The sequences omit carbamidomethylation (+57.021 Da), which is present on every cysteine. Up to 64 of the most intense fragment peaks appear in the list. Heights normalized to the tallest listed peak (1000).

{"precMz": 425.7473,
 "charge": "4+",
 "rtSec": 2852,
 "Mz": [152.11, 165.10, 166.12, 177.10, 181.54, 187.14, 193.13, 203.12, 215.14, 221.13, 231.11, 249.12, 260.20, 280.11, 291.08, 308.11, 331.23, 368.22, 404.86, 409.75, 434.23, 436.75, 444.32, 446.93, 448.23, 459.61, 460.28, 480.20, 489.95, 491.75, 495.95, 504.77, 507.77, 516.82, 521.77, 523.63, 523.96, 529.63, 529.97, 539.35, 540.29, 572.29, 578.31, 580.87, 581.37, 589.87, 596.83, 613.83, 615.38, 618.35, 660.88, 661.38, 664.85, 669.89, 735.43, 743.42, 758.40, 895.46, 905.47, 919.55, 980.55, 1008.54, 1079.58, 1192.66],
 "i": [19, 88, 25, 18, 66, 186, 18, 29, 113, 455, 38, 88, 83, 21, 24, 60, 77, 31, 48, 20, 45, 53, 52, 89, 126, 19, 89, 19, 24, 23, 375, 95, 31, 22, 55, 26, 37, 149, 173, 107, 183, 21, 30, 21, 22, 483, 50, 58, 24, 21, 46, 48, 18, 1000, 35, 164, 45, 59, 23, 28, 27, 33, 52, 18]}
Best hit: ITFCTGIRVAHLALK
Probability correct: 99%
Calculated mass: 1698.9603 Da
Error: -0.1 ppm
Intensity explained: 69%
Bonds covered: 9 of 14
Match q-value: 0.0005
From protein: 26S proteasome non-ATPase regulatory subunit 4 (PSMD4, P55036)
Residues: 84-98
Fragment ions: 669.89 -> y12^2 | 589.87 -> y11^2 | 221.13 -> internal-TF-CO | 495.95 -> y13^3 | 187.14 -> a2 | 529.97 -> y14^3 13C | 743.42 -> y13^2 | 529.63 -> y14^3 | 215.14 -> b2 | 539.35 -> y10^2 | 446.93 -> y12^3 | 249.12 -> internal-TF | 260.20 -> y2 | 331.23 -> y3 | 308.11 -> internal-FC | 444.32 -> y4 | 661.38 -> y12-NH3^2 | 660.88 -> y12-H2O^2 | 231.11 -> internal-TF-H2O | 166.12 -> y3^2 | 581.37 -> y5 | 280.11 -> internal-FC-CO | 580.87 -> y11-H2O^2

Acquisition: Sample organism: Homo sapiens. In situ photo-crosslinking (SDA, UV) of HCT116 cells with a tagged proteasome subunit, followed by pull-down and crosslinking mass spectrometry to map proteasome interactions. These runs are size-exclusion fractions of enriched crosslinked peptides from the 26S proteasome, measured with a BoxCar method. The sample: treatment: in situ SDA crosslinking with UV; fraction: SEC fraction 9. The enzyme used for digestion was trypsin. What were the spectra measured on? Orbitrap Eclipse.